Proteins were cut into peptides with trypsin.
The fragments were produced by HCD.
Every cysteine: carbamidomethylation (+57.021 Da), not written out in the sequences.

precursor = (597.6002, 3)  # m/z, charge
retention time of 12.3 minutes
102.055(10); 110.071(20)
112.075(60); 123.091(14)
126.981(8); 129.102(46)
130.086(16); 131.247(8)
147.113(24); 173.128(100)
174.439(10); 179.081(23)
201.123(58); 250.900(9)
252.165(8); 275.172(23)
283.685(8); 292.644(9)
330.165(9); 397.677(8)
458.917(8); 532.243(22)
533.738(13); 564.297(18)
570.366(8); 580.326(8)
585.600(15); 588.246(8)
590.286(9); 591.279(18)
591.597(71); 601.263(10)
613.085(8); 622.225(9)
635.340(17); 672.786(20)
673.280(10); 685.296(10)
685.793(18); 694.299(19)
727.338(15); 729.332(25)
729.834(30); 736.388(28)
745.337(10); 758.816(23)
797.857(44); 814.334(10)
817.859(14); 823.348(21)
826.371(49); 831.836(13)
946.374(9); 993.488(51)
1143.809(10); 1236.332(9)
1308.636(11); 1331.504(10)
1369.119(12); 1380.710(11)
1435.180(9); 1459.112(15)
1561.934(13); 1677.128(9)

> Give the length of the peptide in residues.
Peptide length = 15 residues.

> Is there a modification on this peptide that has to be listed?
Yes, the following: acetylation on the N-terminus.

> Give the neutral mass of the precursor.
From (m/z − 1.00728) × 3 we get 1789.779 Da.

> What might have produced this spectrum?
[Acetyl]-PGHLARDCDHADEQK (confident, 99%)

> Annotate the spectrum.
147.113 (y(1)) | 275.172 (y(2)) | 590.286 (y(5)) | 727.338 (y(6)) | 672.786 (y(11)++) | 729.332 (y(12)++) | 797.857 (y(13)++) | 532.243 (y(13)+++) | 826.371 (y(14)++) | 601.263 (b(10)++) | 694.299 (b(12)++) | 758.816 (b(13)++) | 129.102 (y(1)-H2O) | 130.086 (y(1)-NH3) | 817.859 (y(14)-NH3++) | 179.081 (b(2)-H2O) | 685.296 (b(12)-H2O++) | 814.334 (b(14)-NH3++) | 112.075 (a(1)) | 591.597 (precursor-H2O+++) | 102.055 (imm. E) | 110.071 (imm. H) | 729.834 (y(12)++ isotope)